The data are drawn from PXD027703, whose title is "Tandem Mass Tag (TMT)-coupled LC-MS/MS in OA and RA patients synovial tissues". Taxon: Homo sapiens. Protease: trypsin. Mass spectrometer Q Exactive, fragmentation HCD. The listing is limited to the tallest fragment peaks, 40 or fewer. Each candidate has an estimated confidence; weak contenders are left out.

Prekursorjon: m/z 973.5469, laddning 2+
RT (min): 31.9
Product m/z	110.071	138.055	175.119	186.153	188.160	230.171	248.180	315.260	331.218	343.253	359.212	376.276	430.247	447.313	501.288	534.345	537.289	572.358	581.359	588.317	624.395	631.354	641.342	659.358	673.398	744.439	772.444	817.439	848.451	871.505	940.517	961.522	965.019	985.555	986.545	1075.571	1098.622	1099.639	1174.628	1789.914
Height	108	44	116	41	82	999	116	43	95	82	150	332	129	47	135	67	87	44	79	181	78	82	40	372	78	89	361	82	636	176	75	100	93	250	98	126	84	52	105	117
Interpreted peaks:
y1 +K[TMT6plex]	376.276
y2 +A	447.313
y3 +S	534.345
y6 +PGC[Carbamidomethyl]	848.451
y7 +L	961.522
y8 +N	1075.571
y9 +V	1174.628
b1 +[TMT6plex]-E	359.212
b2 +A	430.247
b3 +A	501.288
b4 +S	588.317
b5 +A	659.358
b6 +I	772.444
b7 +V	871.505
b8 +N	985.555
b9 +L	1098.622
b5-H2O	641.342
a1	331.218
precursor-NH3(2+)	965.019
intact tag	230.171
Match: [TMT6plex]-EAASAIVNLPGC[Carbamidomethyl]SAK[TMT6plex], almost certain
PTMs: a TMT 6/10/11-plex tag on the N-terminus, carbamidomethylation on C12 and a TMT 6/10/11-plex tag on K15
Theoretical neutral mass: 1945.0708 Da
Backbone bonds with an ion: 12 of 14
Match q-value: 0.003
Measured neutral mass: 1945.079 Da